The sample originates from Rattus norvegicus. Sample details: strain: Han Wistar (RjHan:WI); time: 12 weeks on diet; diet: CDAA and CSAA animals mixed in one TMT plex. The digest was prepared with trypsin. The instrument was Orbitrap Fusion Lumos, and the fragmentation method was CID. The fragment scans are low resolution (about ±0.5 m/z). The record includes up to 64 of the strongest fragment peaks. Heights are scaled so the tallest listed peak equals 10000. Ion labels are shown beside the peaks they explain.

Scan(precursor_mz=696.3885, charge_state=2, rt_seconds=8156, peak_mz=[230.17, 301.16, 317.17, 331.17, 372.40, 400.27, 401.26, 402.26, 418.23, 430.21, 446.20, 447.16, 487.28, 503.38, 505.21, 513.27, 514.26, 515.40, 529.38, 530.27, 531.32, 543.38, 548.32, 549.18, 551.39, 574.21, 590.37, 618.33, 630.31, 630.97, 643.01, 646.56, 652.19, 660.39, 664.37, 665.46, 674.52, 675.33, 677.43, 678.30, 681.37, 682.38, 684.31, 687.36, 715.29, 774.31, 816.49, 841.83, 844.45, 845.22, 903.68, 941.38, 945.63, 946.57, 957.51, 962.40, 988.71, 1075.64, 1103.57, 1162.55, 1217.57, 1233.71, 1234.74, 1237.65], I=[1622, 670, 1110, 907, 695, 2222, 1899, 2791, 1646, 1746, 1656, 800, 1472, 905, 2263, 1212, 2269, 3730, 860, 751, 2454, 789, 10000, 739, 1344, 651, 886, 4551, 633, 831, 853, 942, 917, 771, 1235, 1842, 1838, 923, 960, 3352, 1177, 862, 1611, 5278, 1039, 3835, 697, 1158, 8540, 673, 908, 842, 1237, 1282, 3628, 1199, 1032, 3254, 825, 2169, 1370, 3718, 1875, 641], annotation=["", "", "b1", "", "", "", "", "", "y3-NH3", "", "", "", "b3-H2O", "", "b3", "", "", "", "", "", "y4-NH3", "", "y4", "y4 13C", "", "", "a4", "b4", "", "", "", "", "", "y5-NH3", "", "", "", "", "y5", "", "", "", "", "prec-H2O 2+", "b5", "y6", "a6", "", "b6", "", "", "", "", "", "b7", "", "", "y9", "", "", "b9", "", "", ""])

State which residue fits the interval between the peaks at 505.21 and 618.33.
That is a gap of 113.12, so it matches leucine or isoleucine (L/I) (residue mass 113.08).

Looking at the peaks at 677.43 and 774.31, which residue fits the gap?
The two peaks differ by 96.88; this matches proline (P), residue mass 97.05.

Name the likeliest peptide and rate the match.
[+229.1629]-SSTLPELPYR
Estimated probability: 0.99
Runners-up: -

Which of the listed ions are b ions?
b1, b3, b4, b5, b6, b7 and b9.

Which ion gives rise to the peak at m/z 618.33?
Ion: b4. m/z: 618.33. Corresponds to the first 4 residues (SSTL), charge 1+.

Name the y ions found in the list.
y4, y5, y6 and y9.

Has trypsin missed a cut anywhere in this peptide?
There are none.